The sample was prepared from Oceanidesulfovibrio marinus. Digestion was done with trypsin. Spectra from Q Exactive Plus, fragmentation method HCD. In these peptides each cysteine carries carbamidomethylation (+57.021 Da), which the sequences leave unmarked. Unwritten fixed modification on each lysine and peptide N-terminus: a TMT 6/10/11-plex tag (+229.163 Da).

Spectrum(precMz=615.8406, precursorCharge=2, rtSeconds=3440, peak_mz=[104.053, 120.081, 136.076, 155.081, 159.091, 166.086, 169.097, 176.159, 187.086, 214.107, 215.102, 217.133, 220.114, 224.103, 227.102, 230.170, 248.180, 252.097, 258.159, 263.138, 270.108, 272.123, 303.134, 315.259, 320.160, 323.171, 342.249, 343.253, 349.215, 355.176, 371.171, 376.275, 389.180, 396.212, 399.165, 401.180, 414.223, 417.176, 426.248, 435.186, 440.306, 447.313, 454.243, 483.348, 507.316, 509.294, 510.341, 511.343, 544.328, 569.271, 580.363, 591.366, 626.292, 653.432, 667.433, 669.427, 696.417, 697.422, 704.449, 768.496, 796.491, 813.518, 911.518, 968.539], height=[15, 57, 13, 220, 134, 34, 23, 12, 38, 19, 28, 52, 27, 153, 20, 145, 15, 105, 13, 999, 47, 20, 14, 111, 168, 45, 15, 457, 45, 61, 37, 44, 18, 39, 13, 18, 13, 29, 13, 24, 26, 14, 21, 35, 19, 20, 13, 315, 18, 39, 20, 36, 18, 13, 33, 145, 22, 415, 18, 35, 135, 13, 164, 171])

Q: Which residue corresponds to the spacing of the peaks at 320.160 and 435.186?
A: They sit 115.026 apart, and that matches aspartate (D) (residue mass 115.027).

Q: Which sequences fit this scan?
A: LPAWVDGPF [99%]

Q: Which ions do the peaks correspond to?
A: 166.086 [y1 +F], 263.138 [y2 +P], 320.160 [y3 +G], 435.186 [y4 +D], 343.253 [b1 +L], 440.306 [b2 +P], 511.343 [b3 +A], 697.422 [b4 +W], 796.491 [b5 +V], 911.518 [b6 +D], 968.539 [b7 +G], 417.176 [y4-H2O], 315.259 [a1], 483.348 [a3], 669.427 [a4], 768.496 [a5], 155.081 [internal GP], 169.097 [internal PA], 215.102 [internal VD], 270.108 [internal DGP], 272.123 [internal VDG], 355.176 [internal PAW], 401.180 [internal WVD], 454.243 [internal PAWV], 569.271 [internal PAWVD], 626.292 [internal PAWVDG], 120.081 [imm. F], 159.091 [imm. W], 230.170 [cleaved tag]

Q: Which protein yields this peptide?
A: Dipeptidase (E8L03_11775, A0ABX6NG20), residues 323 to 331 (not unique: other genes encoding it, 1).

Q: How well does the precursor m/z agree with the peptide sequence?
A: The theoretical value, m/z 615.8397, yields a relative error of +1.5 ppm.

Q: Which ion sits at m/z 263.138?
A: The ion y2 gives the peak at m/z 263.138; it corresponds to the last 2 residues (PF), charge 1+.